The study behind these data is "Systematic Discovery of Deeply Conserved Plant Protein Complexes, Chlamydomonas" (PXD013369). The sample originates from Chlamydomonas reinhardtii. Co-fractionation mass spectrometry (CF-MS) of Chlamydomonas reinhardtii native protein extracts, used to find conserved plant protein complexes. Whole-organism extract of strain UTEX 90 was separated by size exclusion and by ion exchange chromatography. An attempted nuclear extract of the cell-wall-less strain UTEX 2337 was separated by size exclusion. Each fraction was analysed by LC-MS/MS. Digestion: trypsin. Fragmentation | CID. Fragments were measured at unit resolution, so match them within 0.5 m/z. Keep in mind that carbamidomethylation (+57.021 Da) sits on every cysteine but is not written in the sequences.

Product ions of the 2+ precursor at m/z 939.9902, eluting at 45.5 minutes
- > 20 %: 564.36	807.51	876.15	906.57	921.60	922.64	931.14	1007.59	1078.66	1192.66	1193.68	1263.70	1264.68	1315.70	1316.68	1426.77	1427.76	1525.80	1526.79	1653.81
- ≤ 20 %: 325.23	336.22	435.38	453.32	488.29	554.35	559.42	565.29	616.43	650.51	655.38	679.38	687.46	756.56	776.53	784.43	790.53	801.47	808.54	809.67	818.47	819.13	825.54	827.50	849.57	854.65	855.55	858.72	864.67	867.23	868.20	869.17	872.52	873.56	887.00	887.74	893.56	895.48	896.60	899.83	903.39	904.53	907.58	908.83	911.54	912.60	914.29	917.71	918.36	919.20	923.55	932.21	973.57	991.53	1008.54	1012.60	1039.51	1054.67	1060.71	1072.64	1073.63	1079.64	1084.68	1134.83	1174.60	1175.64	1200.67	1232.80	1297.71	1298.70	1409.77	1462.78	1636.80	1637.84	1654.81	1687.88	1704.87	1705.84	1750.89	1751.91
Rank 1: KPQVYANATVQDFLER [0.99]
PTMs: none | Molecular formula: C84H131N23O26 | Calculated monoisotopic mass: 1877.9636 Da | Mass error: +1.2 ppm | Share of listed intensity explained: 76% | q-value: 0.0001 | Source protein: Protein kinase domain-containing protein (CHLRE_10g457700v5, A0A2K3DBM5) | Position in protein: 12-27 | Protein's organism: Chlamydomonas reinhardtii | Order not shown by the fragments: L14-E15
Annotated peaks:
336.22	b(3)-H2O
435.38	b(4)-H2O
453.32	b(4)
564.36	y(4)
565.29	y(4) 13C
616.43	b(5)
679.38	y(5)
687.46	b(6)
784.43	b(7)-NH3
801.47	b(7)
807.51	y(6)
808.54	y(6) 13C
818.47	y(14)-H2O 2+
827.50	y(14) 2+
854.65	b(8)-H2O
855.55	b(8)-NH3
867.23	y(15)-H2O 2+
872.52	b(8)
873.56	b(8) 13C
876.15	y(15) 2+
906.57	y(7)
907.58	y(7) 13C
931.14	prec-H2O 2+
973.57	b(9)
1007.59	y(8)
1008.54	y(8) 13C
1054.67	b(10)-H2O
1060.71	y(9)-H2O
1072.64	b(10)
1073.63	b(10) 13C
1078.66	y(9)
1079.64	y(9) 13C
1174.60	y(10)-H2O
1175.64	y(10)-NH3
1192.66	y(10)
1193.68	y(10) 13C
1200.67	b(11)
1263.70	y(11)
1264.68	y(11) 13C
1297.71	b(12)-H2O
1315.70	b(12)
1316.68	b(12) 13C
1409.77	y(12)-NH3
1426.77	y(12)
1427.76	y(12) 13C
1462.78	b(13)
1525.80	y(13)
1526.79	y(13) 13C
1636.80	y(14)-NH3
1637.84	y(14)-NH3 13C
1653.81	y(14)
1654.81	y(14) 13C
1687.88	b(15)-NH3
1704.87	b(15)
1705.84	b(15) 13C
1750.89	y(15)
1751.91	y(15) 13C